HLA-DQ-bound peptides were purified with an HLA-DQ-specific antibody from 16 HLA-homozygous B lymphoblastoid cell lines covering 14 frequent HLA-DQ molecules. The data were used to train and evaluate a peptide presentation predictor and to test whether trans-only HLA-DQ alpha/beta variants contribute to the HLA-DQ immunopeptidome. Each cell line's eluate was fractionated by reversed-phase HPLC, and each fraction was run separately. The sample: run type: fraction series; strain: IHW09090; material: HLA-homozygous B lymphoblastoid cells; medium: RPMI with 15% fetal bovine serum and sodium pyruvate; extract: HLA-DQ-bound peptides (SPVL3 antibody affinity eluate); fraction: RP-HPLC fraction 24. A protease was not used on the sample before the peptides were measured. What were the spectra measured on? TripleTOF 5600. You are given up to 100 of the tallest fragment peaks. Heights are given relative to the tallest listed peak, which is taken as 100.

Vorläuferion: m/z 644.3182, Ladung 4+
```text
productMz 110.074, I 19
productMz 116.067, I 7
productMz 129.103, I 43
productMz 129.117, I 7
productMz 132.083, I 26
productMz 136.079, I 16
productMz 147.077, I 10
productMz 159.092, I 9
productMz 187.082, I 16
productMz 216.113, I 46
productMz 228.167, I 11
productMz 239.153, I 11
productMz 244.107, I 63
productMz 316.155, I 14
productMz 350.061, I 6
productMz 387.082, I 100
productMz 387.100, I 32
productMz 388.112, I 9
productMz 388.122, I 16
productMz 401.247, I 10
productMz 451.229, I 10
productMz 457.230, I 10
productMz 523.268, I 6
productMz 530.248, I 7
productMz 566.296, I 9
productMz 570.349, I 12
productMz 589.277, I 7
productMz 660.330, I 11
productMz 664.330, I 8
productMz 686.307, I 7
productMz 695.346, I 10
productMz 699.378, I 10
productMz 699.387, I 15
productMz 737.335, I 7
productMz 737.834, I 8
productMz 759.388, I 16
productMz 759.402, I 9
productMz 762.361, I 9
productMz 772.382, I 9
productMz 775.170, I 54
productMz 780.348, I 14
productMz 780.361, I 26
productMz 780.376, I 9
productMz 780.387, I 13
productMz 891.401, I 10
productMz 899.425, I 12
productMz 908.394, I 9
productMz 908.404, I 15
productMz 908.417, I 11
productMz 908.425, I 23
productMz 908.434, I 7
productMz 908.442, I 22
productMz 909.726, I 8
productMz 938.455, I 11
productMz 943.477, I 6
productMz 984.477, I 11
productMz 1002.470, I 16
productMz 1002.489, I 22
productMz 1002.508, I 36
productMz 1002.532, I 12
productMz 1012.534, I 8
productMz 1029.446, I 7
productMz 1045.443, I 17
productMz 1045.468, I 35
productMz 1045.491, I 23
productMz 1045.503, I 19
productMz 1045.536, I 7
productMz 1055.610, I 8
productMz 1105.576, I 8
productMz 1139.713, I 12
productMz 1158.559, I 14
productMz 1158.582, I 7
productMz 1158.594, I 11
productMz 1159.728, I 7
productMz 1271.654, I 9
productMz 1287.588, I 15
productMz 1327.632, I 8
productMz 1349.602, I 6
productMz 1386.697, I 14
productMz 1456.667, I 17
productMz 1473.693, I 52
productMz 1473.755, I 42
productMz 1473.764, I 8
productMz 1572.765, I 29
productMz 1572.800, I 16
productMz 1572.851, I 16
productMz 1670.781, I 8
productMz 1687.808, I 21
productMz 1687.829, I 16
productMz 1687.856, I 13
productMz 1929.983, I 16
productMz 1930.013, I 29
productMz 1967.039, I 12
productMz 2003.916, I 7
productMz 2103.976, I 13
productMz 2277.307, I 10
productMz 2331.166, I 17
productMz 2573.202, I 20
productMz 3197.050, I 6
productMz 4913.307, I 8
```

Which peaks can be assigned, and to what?
110.074 [Imm-H], 147.077 [y_1+], 159.092 [Imm-W], 216.113 [a_2+], 244.107 [b_2+], 570.349 [b_5+], 699.378 [b_6+], 762.361 [y_6-H2O+], 780.361 [y_6+], 891.401 [y_7-NH3+], 908.425 [y_7+], 938.455 [y_16++], 984.477 [b_9-H2O+], 1002.489 [b_9+], 1045.491 [y_8+], 1158.559 [y_9+], 1271.654 [y_10+], 1386.697 [y_11+], 1456.667 [y_12-NH3+], 1473.693 [y_12+], 1572.765 [y_13+], 1670.781 [y_14-NH3+], 1687.808 [y_14+], 2103.976 [y_18+], 2331.166 [y_20+]

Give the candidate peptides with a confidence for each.
1. GWVKVESTDVSDLLHQYREANQ (prob. 0.99)

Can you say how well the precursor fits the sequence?
That is an error of -2.8 ppm, since the calculated m/z is 644.3200.

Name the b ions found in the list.
b2, b5, b6 and b9.

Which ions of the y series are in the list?
y1, y6, y7, y8, y9, y10, y11, y12, y13, y14, y16, y18 and y20.

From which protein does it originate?
Proteasome subunit beta type-8 (PSMB8, P28062), residues 255 to 276.